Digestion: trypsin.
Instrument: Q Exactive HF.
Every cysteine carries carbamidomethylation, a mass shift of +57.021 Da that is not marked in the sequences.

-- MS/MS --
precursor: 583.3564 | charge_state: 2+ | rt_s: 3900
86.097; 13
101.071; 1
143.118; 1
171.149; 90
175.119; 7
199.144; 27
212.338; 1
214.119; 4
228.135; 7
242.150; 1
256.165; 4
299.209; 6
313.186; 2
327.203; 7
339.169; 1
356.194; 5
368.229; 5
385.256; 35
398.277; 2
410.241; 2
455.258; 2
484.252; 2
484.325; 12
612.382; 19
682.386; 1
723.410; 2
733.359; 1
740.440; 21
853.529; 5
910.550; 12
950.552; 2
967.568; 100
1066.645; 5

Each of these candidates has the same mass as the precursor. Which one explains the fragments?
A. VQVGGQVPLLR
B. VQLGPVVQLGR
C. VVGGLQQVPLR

C - VVGGLQQVPLR. Matches among the b and y ions: 5 for A, 3 for B and 13 for C.

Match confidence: high, 99%
Peak identities:
imm(L/I) 86.10
imm(Q) 101.07
a_2 171.15
y_1 175.12
b_2 199.14
VGG internal 214.12
QV internal 228.14
LQ internal 242.15
b_3 256.17
b_4 313.19
VGGL internal 327.20
QQV internal 356.19
y_3-NH3 368.23
y_3 385.26
y_4 484.33
y_5 612.38
b_7 682.39
y_6-NH3 723.41
y_6 740.44
y_7 853.53
y_8 910.55
y_9 967.57
y_10 1066.65